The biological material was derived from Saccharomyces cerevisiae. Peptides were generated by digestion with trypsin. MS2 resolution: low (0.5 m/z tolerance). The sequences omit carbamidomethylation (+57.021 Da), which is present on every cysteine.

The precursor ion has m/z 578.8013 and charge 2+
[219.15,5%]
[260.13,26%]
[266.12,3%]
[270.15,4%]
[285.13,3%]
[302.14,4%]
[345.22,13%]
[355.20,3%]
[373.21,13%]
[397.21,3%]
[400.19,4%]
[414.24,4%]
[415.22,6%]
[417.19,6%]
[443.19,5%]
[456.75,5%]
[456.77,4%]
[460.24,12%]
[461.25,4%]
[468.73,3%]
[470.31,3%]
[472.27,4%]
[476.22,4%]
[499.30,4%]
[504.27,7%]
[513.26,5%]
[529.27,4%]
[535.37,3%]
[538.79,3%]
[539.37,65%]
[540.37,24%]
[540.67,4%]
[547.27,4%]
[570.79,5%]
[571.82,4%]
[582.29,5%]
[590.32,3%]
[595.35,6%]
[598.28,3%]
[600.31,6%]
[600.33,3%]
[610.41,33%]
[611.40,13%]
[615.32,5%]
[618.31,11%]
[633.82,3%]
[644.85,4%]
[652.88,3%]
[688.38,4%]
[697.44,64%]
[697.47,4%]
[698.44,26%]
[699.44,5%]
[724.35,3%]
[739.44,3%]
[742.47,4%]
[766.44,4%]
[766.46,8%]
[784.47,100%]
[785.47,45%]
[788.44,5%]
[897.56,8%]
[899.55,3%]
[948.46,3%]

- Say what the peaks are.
  m/z 539.37: y5
m/z 610.41: y6
m/z 697.44: y7
m/z 784.47: y8
m/z 897.56: y9
m/z 260.13: b3
m/z 373.21: b4
m/z 460.24: b5
m/z 547.27: b6
m/z 618.31: b7
m/z 766.46: y8-H2O
m/z 355.20: b4-H2O
m/z 529.27: b6-H2O
m/z 600.31: b7-H2O
m/z 345.22: a4
m/z 590.32: a7
m/z 461.25: b5 iso1
m/z 540.37: y5 iso1
m/z 611.40: y6 iso1
m/z 785.47: y8 iso1

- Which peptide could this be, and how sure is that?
  SGDLSSAPIGPR - confident, 99%

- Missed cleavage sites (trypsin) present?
  None.